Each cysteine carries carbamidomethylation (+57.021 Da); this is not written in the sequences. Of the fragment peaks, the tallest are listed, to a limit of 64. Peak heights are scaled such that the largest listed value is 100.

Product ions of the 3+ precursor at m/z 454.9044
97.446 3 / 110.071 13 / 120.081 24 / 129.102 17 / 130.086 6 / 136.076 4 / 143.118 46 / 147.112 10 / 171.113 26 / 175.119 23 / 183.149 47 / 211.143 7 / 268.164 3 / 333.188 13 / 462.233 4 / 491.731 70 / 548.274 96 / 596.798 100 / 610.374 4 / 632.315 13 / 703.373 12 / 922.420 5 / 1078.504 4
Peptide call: VAPLGAELQESAR with a sodium ion in place of a proton (+21.982 Da); the site is not settled
Estimated probability: 90%
Peak annotations: 143.12 is a2, 171.11 is b2, 175.12 is y1, 183.15 is internal-PL-CO, 211.14 is internal-PL, 268.16 is b3, 333.19 is y3, 462.23 is y4, 491.73 is y9²⁺, 548.27 is y10²⁺, 596.80 is y11²⁺, 632.32 is y12²⁺, 703.37 is y6, 1078.50 is y10-NH3

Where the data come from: Digestion: trypsin. Instrument = Q Exactive Plus.